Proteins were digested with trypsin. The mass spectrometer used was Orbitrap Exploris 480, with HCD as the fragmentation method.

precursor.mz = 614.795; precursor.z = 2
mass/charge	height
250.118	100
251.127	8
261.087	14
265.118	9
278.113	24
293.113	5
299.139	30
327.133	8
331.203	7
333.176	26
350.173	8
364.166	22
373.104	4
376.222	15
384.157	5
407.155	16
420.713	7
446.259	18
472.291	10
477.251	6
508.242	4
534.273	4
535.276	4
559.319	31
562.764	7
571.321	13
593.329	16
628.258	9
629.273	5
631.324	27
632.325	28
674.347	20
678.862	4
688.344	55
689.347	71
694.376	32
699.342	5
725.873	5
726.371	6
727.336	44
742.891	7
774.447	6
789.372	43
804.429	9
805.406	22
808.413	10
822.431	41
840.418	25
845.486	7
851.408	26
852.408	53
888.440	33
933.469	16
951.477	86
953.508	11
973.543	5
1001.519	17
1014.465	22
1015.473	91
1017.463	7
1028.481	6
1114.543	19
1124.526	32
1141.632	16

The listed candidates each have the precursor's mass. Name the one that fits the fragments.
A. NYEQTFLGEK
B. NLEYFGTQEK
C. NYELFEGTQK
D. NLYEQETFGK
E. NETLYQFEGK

A; NYEQTFLGEK.

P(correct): 0.99
Fragment assignments:
- a2, 250.118
- y8, 951.477
- y7, 822.431
- y6, 694.376
- y3, 333.176
- b2, 278.113
- y7-17, 805.406
- y9, 1114.543
- y4, 446.259
- b3, 407.155
- y5, 593.329
- y8-18, 933.469
- b2-17, 261.087
- y7-18, 804.429
Probably mixed in: IVYYGPGLC[+57.0215]GK (2+, m/z 613.82): y3 364.166, b3 376.222, y4 477.251, y5 534.273, y6 631.324, y7 688.344, y8 851.408, y9 1014.465